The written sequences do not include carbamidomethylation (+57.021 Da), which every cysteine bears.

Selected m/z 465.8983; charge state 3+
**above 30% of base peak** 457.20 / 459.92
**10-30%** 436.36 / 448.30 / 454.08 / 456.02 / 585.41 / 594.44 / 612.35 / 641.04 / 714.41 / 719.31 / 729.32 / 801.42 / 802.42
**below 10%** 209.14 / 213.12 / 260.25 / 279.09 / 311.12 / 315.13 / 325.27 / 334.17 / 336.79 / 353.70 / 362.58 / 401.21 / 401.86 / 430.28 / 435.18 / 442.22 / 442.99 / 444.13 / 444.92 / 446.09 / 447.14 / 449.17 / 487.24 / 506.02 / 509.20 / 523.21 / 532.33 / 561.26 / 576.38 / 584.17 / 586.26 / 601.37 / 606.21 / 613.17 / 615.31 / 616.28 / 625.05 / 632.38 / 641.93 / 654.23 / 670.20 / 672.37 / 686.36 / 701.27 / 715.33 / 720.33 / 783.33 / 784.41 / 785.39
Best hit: AHYHGTGPEIWK
ID confidence: high
PTMs: none
Molecular formula: C65H90N18O17
Theoretical neutral mass: 1394.6731 Da
Matched intensity: 29%
Protein match: Tryptophan synthase beta chain-like PALP domain-containing protein (KP509_11G000400, A0A8T2TNG1)
Marked peaks:
459.92,precursor-H2O³⁺
594.44,y10²⁺
585.41,y10-H2O²⁺
729.32,y6
353.70,b7-H2O²⁺
446.09,y3
442.22,y11³⁺
209.14,b2
672.37,y5
509.20,b4

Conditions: Source organism: Ceratopteris richardii. Native protein complexes of fern (Ceratopteris richardii) frond extract were separated by size exclusion chromatography to profile co-fractionating proteins. Runs are consecutive fractions of a single separation, with no treatment comparison. The peptides come from proteins digested with trypsin. Acquired on Orbitrap Fusion. The fragment scans are low resolution (about ±0.5 m/z).